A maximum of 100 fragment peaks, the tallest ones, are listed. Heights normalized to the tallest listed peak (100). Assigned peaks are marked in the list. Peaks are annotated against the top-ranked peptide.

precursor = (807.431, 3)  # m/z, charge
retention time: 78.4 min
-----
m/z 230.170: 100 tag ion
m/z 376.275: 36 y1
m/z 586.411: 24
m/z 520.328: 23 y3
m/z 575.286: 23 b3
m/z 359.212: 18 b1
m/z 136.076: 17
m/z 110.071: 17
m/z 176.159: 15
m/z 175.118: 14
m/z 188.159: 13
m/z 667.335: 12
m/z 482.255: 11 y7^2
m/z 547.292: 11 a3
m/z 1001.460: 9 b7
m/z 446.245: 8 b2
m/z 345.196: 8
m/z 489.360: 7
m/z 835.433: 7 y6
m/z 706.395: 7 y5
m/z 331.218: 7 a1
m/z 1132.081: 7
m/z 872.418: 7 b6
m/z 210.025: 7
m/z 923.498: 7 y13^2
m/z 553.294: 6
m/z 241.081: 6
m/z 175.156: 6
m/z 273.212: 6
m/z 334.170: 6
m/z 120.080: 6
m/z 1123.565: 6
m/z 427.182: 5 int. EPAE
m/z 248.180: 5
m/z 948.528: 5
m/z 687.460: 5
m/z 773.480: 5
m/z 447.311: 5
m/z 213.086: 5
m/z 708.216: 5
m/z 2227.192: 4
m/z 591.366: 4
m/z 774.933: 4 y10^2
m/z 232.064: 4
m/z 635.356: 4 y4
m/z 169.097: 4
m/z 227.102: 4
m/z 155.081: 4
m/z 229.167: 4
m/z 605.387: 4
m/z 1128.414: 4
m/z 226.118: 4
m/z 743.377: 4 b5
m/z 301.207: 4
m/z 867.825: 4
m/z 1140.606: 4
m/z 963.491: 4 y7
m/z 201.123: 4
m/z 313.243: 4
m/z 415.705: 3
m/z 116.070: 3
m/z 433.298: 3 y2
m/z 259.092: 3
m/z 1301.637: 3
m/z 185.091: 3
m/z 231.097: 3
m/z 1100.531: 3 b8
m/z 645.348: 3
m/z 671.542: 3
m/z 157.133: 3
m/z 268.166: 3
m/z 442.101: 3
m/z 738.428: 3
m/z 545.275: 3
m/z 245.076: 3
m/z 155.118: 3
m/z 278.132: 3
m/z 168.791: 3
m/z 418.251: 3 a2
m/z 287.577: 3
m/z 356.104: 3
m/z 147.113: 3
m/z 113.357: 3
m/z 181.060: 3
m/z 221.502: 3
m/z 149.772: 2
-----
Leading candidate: [+229.1629]-ESEPAEEVK[+229.1629]QEADSGK[+229.1629] - almost certain, 99%
Modifications: a TMT 6/10/11-plex tag on the N-terminus, a TMT 6/10/11-plex tag on K9 and a TMT 6/10/11-plex tag on K16
Share of listed intensity explained: 47%
Organism: Homo sapiens
Measured neutral mass: 2419.271 Da

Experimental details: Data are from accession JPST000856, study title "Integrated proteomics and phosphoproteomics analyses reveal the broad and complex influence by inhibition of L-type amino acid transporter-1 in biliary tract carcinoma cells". The sample originates from Homo sapiens. Sample conditions: strain: KKU-100; material: biliary tract cancer cells; extract: whole proteome. Proteins were digested with trypsin. Tandem mass spectra were obtained on Q Exactive.